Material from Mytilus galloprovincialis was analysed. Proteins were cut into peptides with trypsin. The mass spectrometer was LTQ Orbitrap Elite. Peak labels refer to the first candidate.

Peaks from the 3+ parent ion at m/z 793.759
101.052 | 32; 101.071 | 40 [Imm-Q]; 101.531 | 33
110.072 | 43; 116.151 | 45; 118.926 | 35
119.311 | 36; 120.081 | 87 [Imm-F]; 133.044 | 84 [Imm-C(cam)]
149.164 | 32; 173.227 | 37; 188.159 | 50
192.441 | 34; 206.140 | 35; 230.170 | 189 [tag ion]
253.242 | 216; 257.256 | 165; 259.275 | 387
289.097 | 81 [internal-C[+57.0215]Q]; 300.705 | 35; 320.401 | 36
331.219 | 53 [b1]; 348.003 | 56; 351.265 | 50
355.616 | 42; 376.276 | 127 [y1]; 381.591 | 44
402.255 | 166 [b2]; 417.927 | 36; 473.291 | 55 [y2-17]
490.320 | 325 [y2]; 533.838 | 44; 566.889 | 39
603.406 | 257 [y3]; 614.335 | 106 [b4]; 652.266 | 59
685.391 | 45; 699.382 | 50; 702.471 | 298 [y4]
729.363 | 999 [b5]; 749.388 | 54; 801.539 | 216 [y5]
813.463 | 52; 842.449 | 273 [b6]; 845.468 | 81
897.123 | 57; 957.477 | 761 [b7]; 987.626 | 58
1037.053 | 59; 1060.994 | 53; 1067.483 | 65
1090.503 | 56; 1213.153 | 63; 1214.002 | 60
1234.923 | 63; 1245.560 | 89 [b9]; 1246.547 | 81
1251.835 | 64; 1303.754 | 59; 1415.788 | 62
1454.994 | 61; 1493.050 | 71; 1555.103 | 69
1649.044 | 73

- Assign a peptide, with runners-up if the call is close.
  [+229.1629]-TAPDDIDC[+57.0215]QFSVVVINK[+229.1629] [high]

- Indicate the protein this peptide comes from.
  VWFD domain-containing protein (MGAL_10B014862, A0A8B6EPT3), residues 362 to 378.

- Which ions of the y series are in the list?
  y1, y2, y3, y4 and y5.

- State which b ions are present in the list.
  b1, b2, b4, b5, b6, b7 and b9.